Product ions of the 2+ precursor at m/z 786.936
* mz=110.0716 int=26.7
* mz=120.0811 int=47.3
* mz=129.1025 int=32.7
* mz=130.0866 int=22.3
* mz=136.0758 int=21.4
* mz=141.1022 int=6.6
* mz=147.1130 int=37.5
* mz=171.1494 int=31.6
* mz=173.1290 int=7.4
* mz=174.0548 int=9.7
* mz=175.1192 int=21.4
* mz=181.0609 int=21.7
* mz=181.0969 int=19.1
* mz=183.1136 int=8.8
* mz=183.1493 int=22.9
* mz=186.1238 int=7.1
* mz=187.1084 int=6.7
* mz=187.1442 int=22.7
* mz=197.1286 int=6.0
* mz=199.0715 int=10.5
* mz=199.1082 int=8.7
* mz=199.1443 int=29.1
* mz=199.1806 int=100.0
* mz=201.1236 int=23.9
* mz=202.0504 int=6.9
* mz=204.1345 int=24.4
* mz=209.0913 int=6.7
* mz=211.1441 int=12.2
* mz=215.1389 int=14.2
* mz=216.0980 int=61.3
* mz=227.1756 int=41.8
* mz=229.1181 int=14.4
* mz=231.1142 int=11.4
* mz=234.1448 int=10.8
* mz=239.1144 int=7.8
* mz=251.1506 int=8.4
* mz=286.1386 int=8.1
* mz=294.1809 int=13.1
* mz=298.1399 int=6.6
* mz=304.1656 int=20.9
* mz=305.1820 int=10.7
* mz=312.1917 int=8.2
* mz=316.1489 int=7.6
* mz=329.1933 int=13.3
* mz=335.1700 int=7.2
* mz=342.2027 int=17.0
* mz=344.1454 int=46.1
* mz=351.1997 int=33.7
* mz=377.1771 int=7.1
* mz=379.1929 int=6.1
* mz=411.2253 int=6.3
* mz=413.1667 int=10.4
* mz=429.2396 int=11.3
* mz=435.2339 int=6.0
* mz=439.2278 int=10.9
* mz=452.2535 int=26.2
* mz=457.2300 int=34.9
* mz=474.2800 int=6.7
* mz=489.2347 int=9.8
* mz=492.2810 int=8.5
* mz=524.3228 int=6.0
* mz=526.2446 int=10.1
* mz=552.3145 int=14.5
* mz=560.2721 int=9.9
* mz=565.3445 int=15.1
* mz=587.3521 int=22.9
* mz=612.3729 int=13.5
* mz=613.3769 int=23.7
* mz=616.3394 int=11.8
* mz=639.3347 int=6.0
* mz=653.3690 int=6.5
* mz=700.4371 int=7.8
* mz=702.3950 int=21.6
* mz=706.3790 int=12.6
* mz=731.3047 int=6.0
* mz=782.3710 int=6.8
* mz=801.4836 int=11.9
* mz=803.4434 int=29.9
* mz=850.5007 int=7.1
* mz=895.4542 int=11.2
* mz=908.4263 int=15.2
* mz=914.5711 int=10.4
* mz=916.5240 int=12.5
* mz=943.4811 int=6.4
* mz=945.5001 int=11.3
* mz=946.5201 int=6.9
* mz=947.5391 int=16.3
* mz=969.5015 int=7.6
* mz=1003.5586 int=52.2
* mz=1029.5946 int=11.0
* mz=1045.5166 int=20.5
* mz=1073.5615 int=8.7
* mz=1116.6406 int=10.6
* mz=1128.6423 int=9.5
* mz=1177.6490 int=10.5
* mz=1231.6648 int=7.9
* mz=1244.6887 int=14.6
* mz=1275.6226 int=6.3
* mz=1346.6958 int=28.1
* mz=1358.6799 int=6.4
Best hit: ILDDISITHLTFGK, probability 99%
Mods: none | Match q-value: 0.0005 | Neutral mass: 1571.857 Da | Order not shown by the fragments: H9-L10
Fragment ions: [(199.1806, "a2"), (1003.5586, "y9"), (120.0811, "imm F"), (344.1454, "internal LDD"), (227.1756, "b2"), (147.1130, "y1"), (457.2300, "b4"), (351.1997, "y3"), (129.1025, "y1-H2O"), (803.4434, "y7"), (1346.6958, "y12"), (110.0716, "imm H"), (452.2535, "y4"), (204.1345, "y2"), (130.0866, "y1-NH3"), (702.3950, "y6"), (342.2027, "b3"), (552.3145, "b10-H2O 2+"), (916.5240, "y8"), (616.3394, "y11 2+"), (439.2278, "internal SITH"), (1116.6406, "y10"), (1231.6648, "y11"), (316.1489, "internal DIS"), (186.1238, "y2-H2O"), (187.1084, "y2-NH3"), (298.1399, "internal DIS-H2O"), (639.3347, "b6-H2O")]

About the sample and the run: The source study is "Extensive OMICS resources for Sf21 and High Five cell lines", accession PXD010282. Organisms in this study: Spodoptera frugiperda and Trichoplusia ni. Sample conditions: strain: Sf21; material: cells; extract: tryptic peptides, high pH reversed-phase prefractionated; method: MaxQuant Andromeda peak list, HCD FTMS. The sample was digested using trypsin. Processing: isotope clusters collapsed and converted to charge 1; other peaks left as measured.